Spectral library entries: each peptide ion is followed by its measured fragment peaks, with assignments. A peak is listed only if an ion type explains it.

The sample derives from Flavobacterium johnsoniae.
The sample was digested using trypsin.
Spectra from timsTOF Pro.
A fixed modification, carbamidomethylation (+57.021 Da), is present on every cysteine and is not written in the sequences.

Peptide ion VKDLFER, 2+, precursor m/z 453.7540
304.158=3 (y2+),
404.220=9 (y6++),
451.227=7 (y3+),
456.281=4 (b4+),
564.313=41 (y4+),
679.340=100 (y5+),
789.426=5 (y6-H2O+),
790.414=3 (y6-NH3+),
807.428=11 (y6+)
Probability correct: 99%

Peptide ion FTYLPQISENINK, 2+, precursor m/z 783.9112
231.111=4 (b2-H2O+),
261.154=3 (y2+),
277.153=5 (internal YL),
374.242=2 (y3+),
394.176=27 (b3-H2O+),
412.185=21 (b3+),
452.285=2 (internal LPQI),
464.247=2 (y8-H2O++),
497.275=9 (a4+),
507.269=3 (b4-H2O+),
525.269=23 (b4+),
600.302=2 (y5-NH3+),
617.321=3 (y5+),
704.360=14 (y6+),
750.390=2 (b6+),
774.913=2 (parent-H2O++),
800.413=3 (y7-NH3+),
817.442=4 (y7+),
945.498=6 (y8+),
1025.527=3 (y9-NH3+),
1042.554=100 (y9+),
1318.699=11 (y11+)
Probability correct: 99%